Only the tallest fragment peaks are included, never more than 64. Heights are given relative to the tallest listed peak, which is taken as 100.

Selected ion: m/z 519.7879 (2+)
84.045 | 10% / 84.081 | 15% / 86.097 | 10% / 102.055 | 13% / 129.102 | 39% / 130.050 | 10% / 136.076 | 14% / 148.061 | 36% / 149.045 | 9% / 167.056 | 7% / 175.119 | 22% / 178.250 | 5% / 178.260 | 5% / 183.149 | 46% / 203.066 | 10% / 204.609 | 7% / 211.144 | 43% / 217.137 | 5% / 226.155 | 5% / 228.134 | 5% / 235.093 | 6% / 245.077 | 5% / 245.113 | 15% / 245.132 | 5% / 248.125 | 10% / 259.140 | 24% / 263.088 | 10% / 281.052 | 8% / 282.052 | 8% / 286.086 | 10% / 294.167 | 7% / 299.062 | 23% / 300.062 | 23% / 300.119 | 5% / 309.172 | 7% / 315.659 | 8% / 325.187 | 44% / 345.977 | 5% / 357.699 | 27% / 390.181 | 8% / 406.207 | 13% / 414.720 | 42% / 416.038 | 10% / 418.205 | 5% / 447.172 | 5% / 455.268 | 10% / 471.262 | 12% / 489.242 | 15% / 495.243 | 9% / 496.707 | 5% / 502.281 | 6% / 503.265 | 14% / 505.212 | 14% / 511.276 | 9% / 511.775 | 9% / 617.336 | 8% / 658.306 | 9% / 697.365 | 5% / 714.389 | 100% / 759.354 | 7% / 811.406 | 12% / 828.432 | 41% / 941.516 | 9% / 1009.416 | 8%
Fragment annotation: 148.061 y1 +E | 418.205 y3 +NR | 489.242 y4 +A | 617.336 y5 +K | 309.172 y5++ | 714.389 y6 +P | 357.699 y6++ | 828.432 y7 +N | 414.720 y7++ | 941.516 y8 +L | 471.262 y8++ | 211.144 b2 +PL | 325.187 b3 +N | 130.050 y1-H2O | 697.365 y6-NH3 | 811.406 y7-NH3 | 406.207 y7-NH3++ | 183.149 a2 | 511.276 p-NH3++ | 226.155 int PK | 228.134 int LN | 84.045 Imm-E-H2O | 84.081 Imm-K-NH3 | 86.097 Imm-L/I | 102.055 Imm-E | 511.775 p-NH3++ M+1
Sequence: PLNPKANRE (near certain)
Modified residues: none; Elemental formula: C44H75N15O14; Error: -0.5 ppm; Residues the ladder does not order: N7-R8

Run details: Sample organism: Homo sapiens. Sample conditions: material: cell lysate affinity pull-down; extract: anti-HA pull-down. Digestion of the proteins employed Glu-C. Note that the data were acquired on Orbitrap Fusion Lumos with HCD fragmentation.